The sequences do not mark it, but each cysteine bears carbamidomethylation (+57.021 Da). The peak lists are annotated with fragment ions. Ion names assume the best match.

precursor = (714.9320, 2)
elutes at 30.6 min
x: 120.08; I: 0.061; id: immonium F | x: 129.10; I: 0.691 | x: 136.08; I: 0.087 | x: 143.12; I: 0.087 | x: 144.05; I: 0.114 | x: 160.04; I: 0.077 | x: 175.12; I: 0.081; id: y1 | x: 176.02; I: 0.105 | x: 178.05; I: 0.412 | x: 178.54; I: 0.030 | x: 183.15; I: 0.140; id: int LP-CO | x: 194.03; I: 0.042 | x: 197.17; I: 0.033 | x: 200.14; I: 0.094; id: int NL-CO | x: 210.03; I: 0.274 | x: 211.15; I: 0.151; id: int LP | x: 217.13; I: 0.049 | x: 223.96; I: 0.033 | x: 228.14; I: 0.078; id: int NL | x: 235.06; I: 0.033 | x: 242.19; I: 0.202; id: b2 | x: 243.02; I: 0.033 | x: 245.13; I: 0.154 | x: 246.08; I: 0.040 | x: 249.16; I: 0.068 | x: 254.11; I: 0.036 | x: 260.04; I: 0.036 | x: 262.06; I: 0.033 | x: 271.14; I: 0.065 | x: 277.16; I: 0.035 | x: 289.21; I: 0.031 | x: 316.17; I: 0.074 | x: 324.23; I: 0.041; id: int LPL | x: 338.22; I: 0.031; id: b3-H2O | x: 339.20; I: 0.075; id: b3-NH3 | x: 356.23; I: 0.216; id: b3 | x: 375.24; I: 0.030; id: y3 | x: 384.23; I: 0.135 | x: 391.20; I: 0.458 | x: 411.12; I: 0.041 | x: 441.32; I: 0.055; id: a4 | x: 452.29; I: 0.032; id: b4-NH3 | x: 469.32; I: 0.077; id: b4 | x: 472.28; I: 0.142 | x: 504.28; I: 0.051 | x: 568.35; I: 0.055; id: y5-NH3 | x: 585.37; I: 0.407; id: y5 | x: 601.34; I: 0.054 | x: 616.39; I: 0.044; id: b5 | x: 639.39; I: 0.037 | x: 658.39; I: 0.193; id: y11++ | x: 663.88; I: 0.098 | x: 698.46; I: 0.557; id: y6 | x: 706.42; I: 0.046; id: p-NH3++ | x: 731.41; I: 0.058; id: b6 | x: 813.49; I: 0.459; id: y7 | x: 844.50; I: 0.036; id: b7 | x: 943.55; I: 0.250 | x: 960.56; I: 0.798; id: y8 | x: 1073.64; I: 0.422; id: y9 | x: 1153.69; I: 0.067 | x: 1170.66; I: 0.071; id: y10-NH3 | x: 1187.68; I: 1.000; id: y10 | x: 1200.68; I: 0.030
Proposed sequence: LKNLFDLPLTVR
Probability: 99%
Modifications: none | Monoisotopic mass: 1427.8500 Da | Mass error: -0.4 ppm | Backbone bonds with an ion: 9 of 11 | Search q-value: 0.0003 | Observed mass: 1427.849 Da | Peptide ends: one end was not made by the enzyme | Residues whose order the peaks leave open: P8-L9, T10-V11

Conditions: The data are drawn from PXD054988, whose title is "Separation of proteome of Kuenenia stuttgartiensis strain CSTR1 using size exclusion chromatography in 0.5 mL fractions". The sample was prepared from Candidatus Kuenenia stuttgartensis. The sample: run type: fraction series; strain: CSTR1; material: cell extract; extract: size exclusion fraction F3 (0.5 mL); fraction: F3. Peptides were produced with trypsin as the protease. Instrument: Orbitrap Fusion (fragmentation by HCD).